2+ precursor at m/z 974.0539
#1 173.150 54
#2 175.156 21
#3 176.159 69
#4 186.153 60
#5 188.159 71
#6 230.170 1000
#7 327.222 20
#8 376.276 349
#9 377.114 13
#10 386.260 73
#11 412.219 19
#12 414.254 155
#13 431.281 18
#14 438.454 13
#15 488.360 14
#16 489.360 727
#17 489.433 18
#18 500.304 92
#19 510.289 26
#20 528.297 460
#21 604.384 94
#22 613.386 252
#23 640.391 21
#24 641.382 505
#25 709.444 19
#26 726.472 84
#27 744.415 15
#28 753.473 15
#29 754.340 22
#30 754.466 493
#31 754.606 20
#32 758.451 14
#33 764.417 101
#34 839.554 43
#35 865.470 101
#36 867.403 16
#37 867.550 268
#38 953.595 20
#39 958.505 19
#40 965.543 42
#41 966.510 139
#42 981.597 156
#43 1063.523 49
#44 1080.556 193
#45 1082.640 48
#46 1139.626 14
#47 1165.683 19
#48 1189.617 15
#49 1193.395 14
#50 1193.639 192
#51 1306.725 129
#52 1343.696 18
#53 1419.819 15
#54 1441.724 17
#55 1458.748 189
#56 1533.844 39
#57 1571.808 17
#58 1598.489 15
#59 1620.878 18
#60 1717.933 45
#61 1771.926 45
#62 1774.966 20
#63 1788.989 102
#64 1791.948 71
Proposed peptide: (+229.16)-PSNLLLNTTC(+57.02)DLK(+229.16)
How sure: 50%
Close rivals: (+229.16)-PSNLLINTTC(+57.02)DLK(+229.16), probability 50%
The I/L forms fit the peaks equally well.
Assignments, taking the likeliest candidate:
ion	m/z
intact tag	230.17
b1	327.22
y1	376.28
int(TC(+57.02)D)	377.11
a2	386.26
b2	414.25
y2	489.36
a3	500.30
b3-H2O	510.29
b3	528.30
y3	604.38
a4	613.39
b4	641.38
a5	726.47
b5	754.47
y4	764.42
a6	839.55
y5	865.47
b6	867.55
a7	953.60
parent-NH3 2+	965.54
y6	966.51
b7	981.60
y7-NH3	1063.52
y7	1080.56
b8	1082.64
b9-H2O	1165.68
y8	1193.64
y9	1306.73
y10	1419.82
b11-NH3	1441.72
b11	1458.75
y11	1533.84
y12	1620.88

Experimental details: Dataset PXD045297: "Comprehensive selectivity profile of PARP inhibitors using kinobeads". This one is from Homo sapiens. The sample: material: lysate mix of HEK293, K-562, HepG2 cells and placenta; method: kinobeads pull-down, TMT labelled. Proteins were cut into peptides with trypsin.